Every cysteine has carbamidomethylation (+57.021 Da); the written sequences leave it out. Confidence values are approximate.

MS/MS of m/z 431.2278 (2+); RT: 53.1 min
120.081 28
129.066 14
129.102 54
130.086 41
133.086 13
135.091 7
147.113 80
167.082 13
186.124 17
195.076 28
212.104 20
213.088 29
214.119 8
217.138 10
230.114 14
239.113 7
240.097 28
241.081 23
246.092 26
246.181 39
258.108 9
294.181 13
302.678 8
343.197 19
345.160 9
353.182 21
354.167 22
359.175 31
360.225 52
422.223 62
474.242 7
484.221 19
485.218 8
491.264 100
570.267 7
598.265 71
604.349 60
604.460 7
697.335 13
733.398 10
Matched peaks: 129.102 is y1-H2O | 130.086 is y1-NH3 | 147.113 is y1 | 186.124 is int NV-CO | 214.119 is int NV | 230.114 is a2 | 240.097 is b2-H2O | 241.081 is b2-NH3 | 246.092 is int MN | 246.181 is y2 | 258.108 is b2 | 302.678 is y5++ | 343.197 is a3 | 345.160 is int MNV | 353.182 is b3-H2O | 354.167 is b3-NH3 | 359.175 is int LMN | 360.225 is y3 | 422.223 is parent-H2O++ | 474.242 is y4-NH3 | 484.221 is b4-H2O | 491.264 is y4 | 598.265 is b5-H2O | 604.349 is y5 | 697.335 is b6-H2O | 733.398 is y6
Sequence: QELMNVK
Match confidence: 0.99
Modifications: none
Precursor error: -1.8 ppm
Explained intensity: 81%
Neutral mass: 860.441 Da
Residues whose order the peaks leave open: none

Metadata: The sample was prepared from Homo sapiens. Protease: trypsin. The measurements used Orbitrap Exploris 480 as the mass spectrometer and HCD for fragmentation.